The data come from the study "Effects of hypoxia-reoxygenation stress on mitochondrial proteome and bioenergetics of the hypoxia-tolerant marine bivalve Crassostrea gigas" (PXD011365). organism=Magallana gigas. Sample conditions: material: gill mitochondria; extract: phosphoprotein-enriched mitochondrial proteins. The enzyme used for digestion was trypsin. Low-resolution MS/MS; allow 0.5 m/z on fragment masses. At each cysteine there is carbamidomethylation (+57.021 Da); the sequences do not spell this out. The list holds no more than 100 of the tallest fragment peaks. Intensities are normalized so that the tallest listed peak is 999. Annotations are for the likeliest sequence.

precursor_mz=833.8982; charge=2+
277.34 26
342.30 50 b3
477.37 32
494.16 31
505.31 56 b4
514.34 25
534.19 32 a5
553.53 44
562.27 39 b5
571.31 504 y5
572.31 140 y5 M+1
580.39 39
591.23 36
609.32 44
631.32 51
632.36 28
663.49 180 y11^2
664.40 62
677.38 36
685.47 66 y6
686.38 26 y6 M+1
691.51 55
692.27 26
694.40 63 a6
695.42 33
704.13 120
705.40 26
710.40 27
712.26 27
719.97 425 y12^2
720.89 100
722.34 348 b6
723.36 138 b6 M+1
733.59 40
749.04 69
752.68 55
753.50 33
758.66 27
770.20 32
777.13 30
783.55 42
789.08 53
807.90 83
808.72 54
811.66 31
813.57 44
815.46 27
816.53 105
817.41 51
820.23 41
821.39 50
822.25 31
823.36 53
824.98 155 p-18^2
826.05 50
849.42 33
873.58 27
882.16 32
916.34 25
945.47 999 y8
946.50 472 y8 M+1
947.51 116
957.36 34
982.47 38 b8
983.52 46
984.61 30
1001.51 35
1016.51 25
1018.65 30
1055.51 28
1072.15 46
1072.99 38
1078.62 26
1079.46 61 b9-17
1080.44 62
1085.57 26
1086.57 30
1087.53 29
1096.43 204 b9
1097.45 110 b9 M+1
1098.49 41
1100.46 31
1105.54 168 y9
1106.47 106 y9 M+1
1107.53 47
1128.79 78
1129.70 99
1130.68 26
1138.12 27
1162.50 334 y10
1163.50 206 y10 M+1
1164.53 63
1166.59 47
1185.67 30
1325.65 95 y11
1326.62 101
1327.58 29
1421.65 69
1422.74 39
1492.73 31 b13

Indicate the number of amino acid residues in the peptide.
The peptide is 14 residues long.

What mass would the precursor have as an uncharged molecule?
Computed: 1665.782 Da. Method: (m/z − 1.00728) × 2.

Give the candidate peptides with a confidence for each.
VEIYGCPYNPEVAR, 0.99

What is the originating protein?
Neurexin-4 (CGI_10021955, K1Q109), residues 199 to 212 (shared; other genes: 1).

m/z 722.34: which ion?
The peak at m/z 722.34 is b6: the first 6 residues (VEIYGC), charge 1+.

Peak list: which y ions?
y5, y6, y8, y9, y10, y11 and y12.

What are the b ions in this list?
b3, b4, b5, b6, b8, b9 and b13.